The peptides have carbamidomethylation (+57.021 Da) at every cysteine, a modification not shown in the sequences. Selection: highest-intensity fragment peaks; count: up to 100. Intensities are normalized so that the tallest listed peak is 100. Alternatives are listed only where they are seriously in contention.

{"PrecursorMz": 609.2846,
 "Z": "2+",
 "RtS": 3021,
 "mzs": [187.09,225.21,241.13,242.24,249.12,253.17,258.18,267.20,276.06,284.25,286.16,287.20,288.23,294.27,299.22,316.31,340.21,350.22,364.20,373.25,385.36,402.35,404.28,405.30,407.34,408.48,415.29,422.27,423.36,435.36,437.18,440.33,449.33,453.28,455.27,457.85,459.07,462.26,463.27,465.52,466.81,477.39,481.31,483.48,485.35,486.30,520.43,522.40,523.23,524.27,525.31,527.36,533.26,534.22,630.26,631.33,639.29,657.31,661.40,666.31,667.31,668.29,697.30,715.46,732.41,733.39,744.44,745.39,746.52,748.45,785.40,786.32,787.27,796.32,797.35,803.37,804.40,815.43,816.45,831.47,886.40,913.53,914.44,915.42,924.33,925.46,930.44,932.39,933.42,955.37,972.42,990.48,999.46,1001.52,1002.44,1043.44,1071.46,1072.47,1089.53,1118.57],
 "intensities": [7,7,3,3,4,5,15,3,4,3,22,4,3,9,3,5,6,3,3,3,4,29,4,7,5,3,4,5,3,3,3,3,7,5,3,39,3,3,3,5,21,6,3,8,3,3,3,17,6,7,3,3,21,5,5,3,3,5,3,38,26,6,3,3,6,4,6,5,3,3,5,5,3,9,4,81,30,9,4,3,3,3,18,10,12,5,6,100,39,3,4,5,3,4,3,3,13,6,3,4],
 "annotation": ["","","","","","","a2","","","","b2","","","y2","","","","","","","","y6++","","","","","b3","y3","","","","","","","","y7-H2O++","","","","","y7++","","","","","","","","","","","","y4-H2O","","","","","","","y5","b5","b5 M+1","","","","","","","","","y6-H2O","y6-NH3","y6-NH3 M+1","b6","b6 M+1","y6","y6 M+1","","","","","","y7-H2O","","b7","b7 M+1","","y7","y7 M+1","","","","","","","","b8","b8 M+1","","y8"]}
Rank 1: VWEHDEQFK
Confidence: 0.99
Other candidates: nothing close
Modifications: none
Elemental formula: C56H76N14O17
Calculated mass: 1216.5513 Da
Share of listed intensity explained: 64%
Bonds covered: 8 of 8
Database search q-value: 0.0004
Source protein: AMP nucleosidase (B9G79_12580, A0A1Z3NA88)
Location: 163-171
Neutral mass: 1216.555 Da
Order not shown by the fragments: none

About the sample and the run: Sample details: organism: Bdellovibrio bacteriovorus; material: cells; extract: sucrose gradient top fraction (soluble cytosolic proteins); method: LTQ Orbitrap Velos, CID, 120 min stepped gradient. Proteins were digested with trypsin. Frag. method: CID. Expect fragment mass errors of up to 0.5 m/z.